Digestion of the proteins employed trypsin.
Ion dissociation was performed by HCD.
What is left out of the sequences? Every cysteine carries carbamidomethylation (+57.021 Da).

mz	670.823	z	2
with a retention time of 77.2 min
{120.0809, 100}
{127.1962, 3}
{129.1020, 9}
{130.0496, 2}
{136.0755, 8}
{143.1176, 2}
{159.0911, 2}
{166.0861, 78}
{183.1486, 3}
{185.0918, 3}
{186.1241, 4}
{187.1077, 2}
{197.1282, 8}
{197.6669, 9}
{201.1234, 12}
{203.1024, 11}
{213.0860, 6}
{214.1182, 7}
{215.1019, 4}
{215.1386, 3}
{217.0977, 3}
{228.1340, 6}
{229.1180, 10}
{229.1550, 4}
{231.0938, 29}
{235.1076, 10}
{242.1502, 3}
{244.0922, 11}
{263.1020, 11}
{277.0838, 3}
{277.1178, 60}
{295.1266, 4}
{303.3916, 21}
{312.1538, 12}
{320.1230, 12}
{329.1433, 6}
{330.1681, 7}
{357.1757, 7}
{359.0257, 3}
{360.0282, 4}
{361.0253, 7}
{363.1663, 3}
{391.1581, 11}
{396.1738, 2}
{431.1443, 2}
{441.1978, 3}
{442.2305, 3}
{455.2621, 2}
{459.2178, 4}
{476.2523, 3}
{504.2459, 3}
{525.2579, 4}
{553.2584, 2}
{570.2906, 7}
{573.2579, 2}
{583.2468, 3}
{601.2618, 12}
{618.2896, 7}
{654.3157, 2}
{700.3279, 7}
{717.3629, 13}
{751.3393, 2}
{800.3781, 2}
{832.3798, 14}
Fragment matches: y1 +F (166.0861), y2 +E (295.1266), y3 +T (396.1738), b2 +FD (263.1020), b3 +G (320.1230), b4 +A (391.1581), b5 +L (504.2459), b6 +N (618.2896), b7 +V (717.3629), b8 +D (832.3798), y2-H2O (277.1178), b6-NH3 (601.2618), b7-NH3 (700.3279), a2 (235.1076), a4 (363.1663), a5 (476.2523), internal NV-CO (186.1241), internal VD-CO (187.1077), internal LT-H2O (197.1282), internal DL-CO (201.1234), internal NV (214.1182), internal VD (215.1019), internal LT (215.1386), internal LN (228.1340), internal DL (229.1180), internal GAL (242.1502), internal DGA (244.0922), internal NVD (329.1433), internal DGAL (357.1757), internal LNVD (442.2305), imm F (120.0809)
Top candidate: FDGALNVDLTEF (confidence 50%); FDGALNVDITEF (confidence 50%)